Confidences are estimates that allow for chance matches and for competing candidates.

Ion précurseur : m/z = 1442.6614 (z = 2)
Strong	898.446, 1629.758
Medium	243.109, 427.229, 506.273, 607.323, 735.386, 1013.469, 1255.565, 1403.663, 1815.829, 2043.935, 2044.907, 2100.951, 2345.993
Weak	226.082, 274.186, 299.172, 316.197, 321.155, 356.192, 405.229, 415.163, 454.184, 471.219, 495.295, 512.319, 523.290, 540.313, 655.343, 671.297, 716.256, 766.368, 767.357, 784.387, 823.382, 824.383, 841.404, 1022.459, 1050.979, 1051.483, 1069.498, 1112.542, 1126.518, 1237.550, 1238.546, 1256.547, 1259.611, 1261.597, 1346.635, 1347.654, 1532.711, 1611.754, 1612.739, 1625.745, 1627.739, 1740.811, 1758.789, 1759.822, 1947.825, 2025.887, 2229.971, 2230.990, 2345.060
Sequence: AINQLDEGPMGEPEGSFVDYQTTMVR - very strong, 99%
PTMs: none
Elemental formula: C123H190N32O44S2
Calculated monoisotopic mass: 2883.3055 Da
Precursor mass error: +0.9 ppm
Explained intensity: 82%
Bond coverage: 21 of 25
Protein: Talin-1 (TLN1, Q9Y490)
Location: 1834-1859
Species: Homo sapiens
Neutral mass: 2883.308 Da
Annotated peaks: y14 (1629.758); y7 (898.446); y16 (1815.829); y19 (2100.951); y8 (1013.469); int NQ (243.109); y12 (1403.663); y18 (2043.935); b4 (427.229); y5 (607.323); y4 (506.273); b12 (1255.565); y6 (735.386); y9 (1112.542); y10 (1259.611); b5 (540.313); b8 (841.404); y15 (1758.789); b7 (784.387); y3 (405.229); int INQ (356.192); y11 (1346.635); b12-17 (1238.546); int NQLD (471.219); b10-18 (1051.483); b6 (655.343); y14-17 (1612.739); y20 iso1 (2230.990); b7-17 (767.357); int EGPM (415.163); b3 (299.172); b8-17 (824.383); a5 (512.319); y18^2+ (1022.459); y2 (274.186); y13 (1532.711); y14-18 (1611.754); b5-17 (523.290); b10 (1069.498); b8-18 (823.382); b11 (1126.518); y15-18 (1740.811); y20 (2229.971); b12-18 (1237.550); b7-18 (766.368); y19^2+ (1050.979); y18-18 (2025.887)

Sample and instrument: The analysed material came from Homo sapiens. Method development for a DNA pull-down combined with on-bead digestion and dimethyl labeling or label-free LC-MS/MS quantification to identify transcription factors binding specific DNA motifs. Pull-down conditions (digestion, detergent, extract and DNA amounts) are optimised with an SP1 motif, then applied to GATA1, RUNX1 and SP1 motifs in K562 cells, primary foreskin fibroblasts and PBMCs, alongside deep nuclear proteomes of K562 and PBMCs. Recorded for this sample: material: peripheral blood mononuclear cell nuclear extract; treatment: none (nuclear proteome); extract: nuclear extract, FASP digest; method: label-free, SAX fractionation; fraction: SAX pH 3. Fragmented using HCD.